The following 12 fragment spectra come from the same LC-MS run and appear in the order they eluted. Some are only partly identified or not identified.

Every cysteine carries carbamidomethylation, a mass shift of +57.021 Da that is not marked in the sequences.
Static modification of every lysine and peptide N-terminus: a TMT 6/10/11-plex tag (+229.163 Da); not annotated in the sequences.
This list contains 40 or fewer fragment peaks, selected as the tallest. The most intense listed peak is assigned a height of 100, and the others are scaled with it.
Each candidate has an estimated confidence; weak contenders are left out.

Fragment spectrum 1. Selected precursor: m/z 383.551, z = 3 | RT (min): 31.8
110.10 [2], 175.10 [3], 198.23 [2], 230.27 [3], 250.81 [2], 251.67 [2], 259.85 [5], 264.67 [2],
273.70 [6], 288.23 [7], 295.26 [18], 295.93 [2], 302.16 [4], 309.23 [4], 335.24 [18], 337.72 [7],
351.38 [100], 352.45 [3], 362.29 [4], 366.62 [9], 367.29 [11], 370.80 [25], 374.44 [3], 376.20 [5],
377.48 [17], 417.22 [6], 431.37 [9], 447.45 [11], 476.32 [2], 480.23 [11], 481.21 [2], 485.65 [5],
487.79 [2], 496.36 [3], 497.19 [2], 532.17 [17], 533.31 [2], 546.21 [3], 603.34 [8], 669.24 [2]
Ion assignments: 110.10 -> Imm-H; 175.10 -> y1; 288.23 -> y2; 309.23 -> b3++; 335.24 -> y5++; 366.62 -> b4++; 367.29 -> b1; 377.48 -> precursor-H2O+++; 417.22 -> y3; 431.37 -> b5++; 480.23 -> b2; 481.21 -> b2 iso1; 532.17 -> y4; 533.31 -> y4 iso1; 669.24 -> y5
Putative IDs: {"HLHDELR": "95%"}
Molecular formula: C47[13C]4H82N15[15N]O14 | From protein: Cilia- and flagella-associated protein 44 (PAPYR_294, A0ABQ8UVC0) | Position in protein: 1766-1772 | Measured neutral mass: 1147.631 Da

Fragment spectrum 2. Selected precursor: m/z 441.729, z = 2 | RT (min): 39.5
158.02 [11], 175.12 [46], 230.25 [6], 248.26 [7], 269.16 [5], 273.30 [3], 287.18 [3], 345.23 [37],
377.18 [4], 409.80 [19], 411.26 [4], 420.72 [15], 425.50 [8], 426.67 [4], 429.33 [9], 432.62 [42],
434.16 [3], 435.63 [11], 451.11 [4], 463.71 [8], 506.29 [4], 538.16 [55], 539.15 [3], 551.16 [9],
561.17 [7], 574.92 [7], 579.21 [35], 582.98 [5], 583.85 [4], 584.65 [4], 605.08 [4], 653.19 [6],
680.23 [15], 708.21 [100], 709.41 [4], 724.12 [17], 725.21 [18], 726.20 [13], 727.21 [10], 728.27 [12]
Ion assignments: no ion series assigned
Putative IDs: not identified
Measured neutral mass: 881.443 Da

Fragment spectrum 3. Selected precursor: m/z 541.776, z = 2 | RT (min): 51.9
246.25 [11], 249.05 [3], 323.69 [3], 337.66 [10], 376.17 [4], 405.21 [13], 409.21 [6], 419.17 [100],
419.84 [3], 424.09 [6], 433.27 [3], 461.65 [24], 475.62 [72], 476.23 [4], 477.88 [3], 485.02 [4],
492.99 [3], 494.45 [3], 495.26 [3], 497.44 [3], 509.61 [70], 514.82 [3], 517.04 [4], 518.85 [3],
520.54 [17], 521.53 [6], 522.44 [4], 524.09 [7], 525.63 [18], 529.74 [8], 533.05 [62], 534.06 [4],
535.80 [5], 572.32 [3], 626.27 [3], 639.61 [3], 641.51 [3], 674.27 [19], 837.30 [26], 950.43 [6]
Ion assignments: no ion series assigned
Putative IDs: unknown
Measured neutral mass: 1081.537 Da

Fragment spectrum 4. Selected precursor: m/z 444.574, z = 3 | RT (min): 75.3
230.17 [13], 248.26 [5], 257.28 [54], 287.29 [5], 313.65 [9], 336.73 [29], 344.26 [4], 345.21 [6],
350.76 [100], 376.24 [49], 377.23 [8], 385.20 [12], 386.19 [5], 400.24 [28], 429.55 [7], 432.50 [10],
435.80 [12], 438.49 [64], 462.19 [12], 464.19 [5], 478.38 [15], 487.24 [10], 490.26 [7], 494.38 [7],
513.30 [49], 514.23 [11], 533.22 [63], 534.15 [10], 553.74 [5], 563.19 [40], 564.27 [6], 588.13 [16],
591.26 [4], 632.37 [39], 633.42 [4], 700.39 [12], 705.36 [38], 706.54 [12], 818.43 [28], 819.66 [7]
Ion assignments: 257.28 -> y6+++; 344.26 -> y2-NH3; 345.21 -> b1; 350.76 -> b4++; 385.20 -> y6++; 400.24 -> b5++; 435.80 -> b6++; 438.49 -> precursor-H2O+++; 462.19 -> y3; 494.38 -> y8++; 533.22 -> y4; 534.15 -> y4 iso1; 563.19 -> b3; 564.27 -> b3 iso1; 632.37 -> y5; 633.42 -> y5 iso1; 700.39 -> b4
Putative IDs: {"DAFHVATWR": "90%"}
Molecular formula: C59[13C]4H91N16[15N]O15 | From protein: Nitroreductase family protein (PAPYR_36, A0ABQ8UZ55) | Position in protein: 349-357 | Measured neutral mass: 1330.700 Da

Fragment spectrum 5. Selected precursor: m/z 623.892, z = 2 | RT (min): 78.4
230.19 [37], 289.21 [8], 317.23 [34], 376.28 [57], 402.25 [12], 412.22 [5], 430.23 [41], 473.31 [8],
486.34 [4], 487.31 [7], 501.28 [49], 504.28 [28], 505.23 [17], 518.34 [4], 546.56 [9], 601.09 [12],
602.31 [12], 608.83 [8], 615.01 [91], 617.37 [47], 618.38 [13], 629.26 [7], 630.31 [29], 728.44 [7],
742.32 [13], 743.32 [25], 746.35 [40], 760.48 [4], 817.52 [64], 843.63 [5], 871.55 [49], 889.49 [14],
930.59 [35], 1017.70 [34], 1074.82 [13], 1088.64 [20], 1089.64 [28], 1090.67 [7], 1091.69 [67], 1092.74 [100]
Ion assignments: 376.28 -> y1; 402.25 -> a2; 412.22 -> b2-H2O; 430.23 -> b2; 473.31 -> a3; 486.34 -> y3-H2O; 487.31 -> y3-NH3; 501.28 -> b3; 504.28 -> y3; 602.31 -> a4; 615.01 -> precursor-H2O++; 617.37 -> y4; 618.38 -> y4 iso1; 630.31 -> b4; 728.44 -> y5-H2O; 743.32 -> b5; 746.35 -> y5; 817.52 -> y6; 871.55 -> b7
Putative IDs: {"LSAELAGK": "50%", "SLAELAGK": "30%"}
The order of two neighbouring residues is in doubt.
Measured neutral mass: 1245.769 Da

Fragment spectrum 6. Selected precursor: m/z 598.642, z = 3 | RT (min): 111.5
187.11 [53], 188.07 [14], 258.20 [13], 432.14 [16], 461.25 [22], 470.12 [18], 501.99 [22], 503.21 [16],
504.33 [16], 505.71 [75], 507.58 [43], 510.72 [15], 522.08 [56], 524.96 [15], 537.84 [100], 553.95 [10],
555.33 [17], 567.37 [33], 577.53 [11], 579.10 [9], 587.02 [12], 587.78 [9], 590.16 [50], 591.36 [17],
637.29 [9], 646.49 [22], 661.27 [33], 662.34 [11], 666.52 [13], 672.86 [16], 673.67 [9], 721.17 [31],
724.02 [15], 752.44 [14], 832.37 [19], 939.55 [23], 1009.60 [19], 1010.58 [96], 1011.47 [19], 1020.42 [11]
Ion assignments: 432.14 -> y3; 501.99 -> b7-H2O++; 510.72 -> b7++; 567.37 -> b8++; 590.16 -> y5; 637.29 -> b10-H2O++; 646.49 -> b10++; 661.27 -> y6; 662.34 -> y6 iso1; 672.86 -> b11-H2O++; 832.37 -> a6; 1020.42 -> b7
Putative IDs: {"LTMGLDCLASAQER": "90%"}
Molecular formula: C71[13C]4H129N20[15N]O25S2 | From protein: Dynein heavy chain 1 (PAPYR_1981, A0ABQ8UXC6) | Position in protein: 2987-3000 | Measured neutral mass: 1792.904 Da

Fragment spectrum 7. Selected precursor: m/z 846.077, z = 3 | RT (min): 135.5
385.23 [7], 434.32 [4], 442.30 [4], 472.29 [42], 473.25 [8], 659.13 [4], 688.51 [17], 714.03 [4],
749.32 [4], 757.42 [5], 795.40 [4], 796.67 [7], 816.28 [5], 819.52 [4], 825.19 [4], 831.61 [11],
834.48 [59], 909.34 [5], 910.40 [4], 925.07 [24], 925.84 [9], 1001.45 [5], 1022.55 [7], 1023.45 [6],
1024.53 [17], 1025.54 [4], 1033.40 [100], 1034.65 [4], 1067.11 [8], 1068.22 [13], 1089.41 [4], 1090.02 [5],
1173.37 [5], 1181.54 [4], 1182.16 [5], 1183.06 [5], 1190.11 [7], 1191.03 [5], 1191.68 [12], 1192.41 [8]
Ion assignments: no ion series assigned
Putative IDs: no confident match
Measured neutral mass: 2535.209 Da

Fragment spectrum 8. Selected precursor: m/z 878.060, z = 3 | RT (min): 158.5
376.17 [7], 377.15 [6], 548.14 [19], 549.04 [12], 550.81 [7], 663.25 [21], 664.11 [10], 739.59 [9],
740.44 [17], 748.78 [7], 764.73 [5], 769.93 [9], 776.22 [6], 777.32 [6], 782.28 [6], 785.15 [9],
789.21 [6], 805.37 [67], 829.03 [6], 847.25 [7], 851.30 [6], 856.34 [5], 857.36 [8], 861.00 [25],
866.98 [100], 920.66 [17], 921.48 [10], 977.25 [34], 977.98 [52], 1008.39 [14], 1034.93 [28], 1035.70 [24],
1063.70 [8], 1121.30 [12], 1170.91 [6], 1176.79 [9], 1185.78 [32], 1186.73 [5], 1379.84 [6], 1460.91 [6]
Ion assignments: no ion series assigned
Putative IDs: not identified
Measured neutral mass: 2631.158 Da

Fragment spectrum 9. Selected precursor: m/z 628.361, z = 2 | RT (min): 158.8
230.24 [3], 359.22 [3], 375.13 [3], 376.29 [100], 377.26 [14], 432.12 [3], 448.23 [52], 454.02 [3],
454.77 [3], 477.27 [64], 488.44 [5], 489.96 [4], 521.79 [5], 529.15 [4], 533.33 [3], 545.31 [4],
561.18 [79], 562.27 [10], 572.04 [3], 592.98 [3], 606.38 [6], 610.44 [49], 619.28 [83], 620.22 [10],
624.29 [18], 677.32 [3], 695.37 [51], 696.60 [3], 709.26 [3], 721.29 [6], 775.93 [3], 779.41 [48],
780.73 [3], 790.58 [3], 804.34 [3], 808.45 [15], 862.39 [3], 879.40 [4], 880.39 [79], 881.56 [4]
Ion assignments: 359.22 -> y1-NH3; 376.29 -> y1; 448.23 -> b2; 545.31 -> y3-NH3; 562.27 -> y3; 619.28 -> precursor-H2O++; 709.26 -> y4; 808.45 -> y5; 879.40 -> y6; 880.39 -> b6; 881.56 -> b6 iso1
Putative IDs: {"FAVM(ox)ADK": "85%"}
Molecular formula: C51[13C]8H96N10[15N]2O15S | From protein: Kinesin motor domain (PAPYR_3296, A0ABQ8UN92) | Position in protein: 303-309 | Measured neutral mass: 1254.707 Da

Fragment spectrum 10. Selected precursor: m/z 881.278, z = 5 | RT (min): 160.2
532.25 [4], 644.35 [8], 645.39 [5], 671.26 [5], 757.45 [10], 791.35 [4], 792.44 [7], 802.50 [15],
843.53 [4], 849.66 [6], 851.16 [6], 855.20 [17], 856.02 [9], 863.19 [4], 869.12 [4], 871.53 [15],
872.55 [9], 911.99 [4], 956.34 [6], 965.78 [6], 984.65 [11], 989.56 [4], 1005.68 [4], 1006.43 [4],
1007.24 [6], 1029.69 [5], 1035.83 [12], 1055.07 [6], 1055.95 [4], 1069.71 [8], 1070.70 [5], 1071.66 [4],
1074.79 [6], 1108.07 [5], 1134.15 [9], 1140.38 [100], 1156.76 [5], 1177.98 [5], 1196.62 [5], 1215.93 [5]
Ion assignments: no ion series assigned
Putative IDs: no confident match
Measured neutral mass: 4401.354 Da

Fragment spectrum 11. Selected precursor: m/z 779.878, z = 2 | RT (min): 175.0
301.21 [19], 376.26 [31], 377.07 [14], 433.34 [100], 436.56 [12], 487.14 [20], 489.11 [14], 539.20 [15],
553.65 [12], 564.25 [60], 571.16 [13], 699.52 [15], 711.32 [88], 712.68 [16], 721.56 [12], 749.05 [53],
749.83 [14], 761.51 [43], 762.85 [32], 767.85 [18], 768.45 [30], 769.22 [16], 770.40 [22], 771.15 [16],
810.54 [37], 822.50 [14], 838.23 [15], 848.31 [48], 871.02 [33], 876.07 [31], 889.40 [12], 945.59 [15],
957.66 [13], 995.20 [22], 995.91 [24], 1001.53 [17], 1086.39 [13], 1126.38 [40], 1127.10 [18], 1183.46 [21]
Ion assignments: no ion series assigned
Putative IDs: no reliable match
Measured neutral mass: 1557.741 Da

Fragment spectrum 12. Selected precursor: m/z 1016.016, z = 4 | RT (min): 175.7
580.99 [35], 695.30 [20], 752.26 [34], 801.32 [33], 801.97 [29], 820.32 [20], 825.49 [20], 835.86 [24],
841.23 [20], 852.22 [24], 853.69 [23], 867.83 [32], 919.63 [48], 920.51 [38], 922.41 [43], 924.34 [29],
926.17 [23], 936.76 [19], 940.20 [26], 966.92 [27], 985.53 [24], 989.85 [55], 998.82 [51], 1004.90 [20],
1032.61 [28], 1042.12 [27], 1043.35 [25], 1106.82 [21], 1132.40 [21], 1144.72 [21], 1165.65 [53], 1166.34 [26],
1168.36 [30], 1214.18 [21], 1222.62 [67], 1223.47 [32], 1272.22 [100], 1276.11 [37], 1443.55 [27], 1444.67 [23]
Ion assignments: no ion series assigned
Putative IDs: unidentified
Measured neutral mass: 4060.035 Da

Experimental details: Source organism: Paratrimastix pyriformis. The protein sample was treated with trypsin for digestion. These are CID spectra acquired on Orbitrap Fusion. Fragments were measured at unit resolution, so match them within 0.5 m/z.